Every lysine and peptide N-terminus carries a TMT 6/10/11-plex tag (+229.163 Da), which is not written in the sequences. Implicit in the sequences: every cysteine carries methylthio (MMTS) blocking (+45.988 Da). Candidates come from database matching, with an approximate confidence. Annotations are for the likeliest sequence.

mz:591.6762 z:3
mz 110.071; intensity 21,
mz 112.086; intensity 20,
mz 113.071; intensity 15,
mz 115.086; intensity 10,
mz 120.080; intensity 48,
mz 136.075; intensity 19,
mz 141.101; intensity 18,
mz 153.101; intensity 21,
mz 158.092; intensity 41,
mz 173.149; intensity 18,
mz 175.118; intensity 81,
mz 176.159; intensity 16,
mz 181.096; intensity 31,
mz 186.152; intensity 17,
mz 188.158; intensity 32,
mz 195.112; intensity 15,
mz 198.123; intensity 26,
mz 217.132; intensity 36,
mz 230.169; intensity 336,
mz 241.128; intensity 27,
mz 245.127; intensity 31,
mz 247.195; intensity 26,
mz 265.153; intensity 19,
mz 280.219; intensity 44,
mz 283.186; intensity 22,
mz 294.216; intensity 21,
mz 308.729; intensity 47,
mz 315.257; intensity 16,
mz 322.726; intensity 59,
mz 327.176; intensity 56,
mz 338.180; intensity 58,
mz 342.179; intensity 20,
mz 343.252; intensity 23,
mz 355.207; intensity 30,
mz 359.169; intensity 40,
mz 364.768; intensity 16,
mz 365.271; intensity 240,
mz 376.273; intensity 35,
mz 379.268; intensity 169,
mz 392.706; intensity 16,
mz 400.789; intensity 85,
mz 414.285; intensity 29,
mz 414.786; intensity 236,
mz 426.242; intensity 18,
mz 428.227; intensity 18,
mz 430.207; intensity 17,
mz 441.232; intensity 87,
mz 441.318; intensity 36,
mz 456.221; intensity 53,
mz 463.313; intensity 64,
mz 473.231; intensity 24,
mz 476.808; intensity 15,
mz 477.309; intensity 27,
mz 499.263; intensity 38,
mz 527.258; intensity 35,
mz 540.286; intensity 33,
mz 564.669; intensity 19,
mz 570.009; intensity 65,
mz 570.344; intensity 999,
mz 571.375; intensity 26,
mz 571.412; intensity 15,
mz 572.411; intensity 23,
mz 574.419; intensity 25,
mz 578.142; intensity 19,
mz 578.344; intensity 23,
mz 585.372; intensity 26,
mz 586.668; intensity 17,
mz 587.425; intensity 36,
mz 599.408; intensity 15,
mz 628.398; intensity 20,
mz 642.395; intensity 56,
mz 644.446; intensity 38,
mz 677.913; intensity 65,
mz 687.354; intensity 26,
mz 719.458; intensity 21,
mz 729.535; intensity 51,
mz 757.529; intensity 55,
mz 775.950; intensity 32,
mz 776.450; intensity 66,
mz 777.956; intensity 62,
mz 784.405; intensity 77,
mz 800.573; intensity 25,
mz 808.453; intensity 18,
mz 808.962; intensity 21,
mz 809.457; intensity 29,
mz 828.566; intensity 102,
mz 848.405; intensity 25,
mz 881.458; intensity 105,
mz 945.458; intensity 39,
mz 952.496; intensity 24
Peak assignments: y1 = 175.118, y7 = 848.405, y8 = 945.458, y8^2 = 473.231, b1 = 587.425, b1^2 = 294.216, b2 = 644.446, b2^2 = 322.726, b3 = 757.529, b3^2 = 379.268, b4 = 828.566, b4^2 = 414.786, b5^2 = 463.313, b7^2 = 585.372, b8^2 = 642.395, b9^2 = 677.913, y1-17 = 158.092, y3-64 = 355.207, y4-64 = 426.242, y5-64 = 540.286, y6-64 = 687.354, y7-64 = 784.405, y8-64 = 881.458, y8-64^2 = 441.232, y9-64 = 952.496, a3 = 729.535, a4 = 800.573, prec-64^3 = 570.344, internal-PPF = 342.179, internal-PFN = 359.169, internal-PFNA = 430.207, internal-PPFN = 456.221, internal-PPFNA = 527.258, immonium R-17 = 112.086, immonium F = 120.080, cleaved tag = 230.169
Possible peptides: {"KGLAPPFNAPM[Oxidation]R": "99%"}
Modified residues: oxidation on M11; Theoretical neutral mass: 1772.0173 Da; Precursor mass error: -5.9 ppm; Explained intensity: 65%; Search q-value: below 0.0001; Neutral mass: 1772.007 Da

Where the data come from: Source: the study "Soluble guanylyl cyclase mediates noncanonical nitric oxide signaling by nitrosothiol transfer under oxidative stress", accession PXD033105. The study's record names Mus musculus and Rattus norvegicus. Peptides were produced with trypsin as the protease. The mass spectrometer was Q Exactive HF.